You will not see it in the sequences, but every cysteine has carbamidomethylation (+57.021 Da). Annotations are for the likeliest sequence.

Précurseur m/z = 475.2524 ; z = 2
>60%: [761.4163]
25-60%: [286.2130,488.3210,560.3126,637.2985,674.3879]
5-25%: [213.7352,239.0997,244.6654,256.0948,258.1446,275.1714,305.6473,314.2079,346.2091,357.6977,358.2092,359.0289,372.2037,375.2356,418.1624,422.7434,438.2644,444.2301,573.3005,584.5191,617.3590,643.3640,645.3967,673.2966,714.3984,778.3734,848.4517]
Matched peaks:
y2 375.2356
y3 488.3210
y4 617.3590
y5 674.3879
y6 761.4163
y7 848.4517
y2-NH3 358.2092
y6-H2O++ 372.2037
internal-IK(lac)-CO 286.2130
internal-IK(lac) 314.2079
Interpretation: TSSGEIK(lac)R (probable)
Modifications: lactylation on K7
Calculated mass: 948.4876 Da
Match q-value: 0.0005
Order not fixed by the main ion series: K7-R8

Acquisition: Material from Homo sapiens was analysed. Conditions of this sample: strain: HepG2; material: cells; health: hepatoblastoma; genotype: SIRT1 knockout; extract: lysine lactylation peptide enrichment (pan anti-Kla). Digestion was done with trypsin. Instrument used: Q Exactive HF. Fragmentation used: HCD.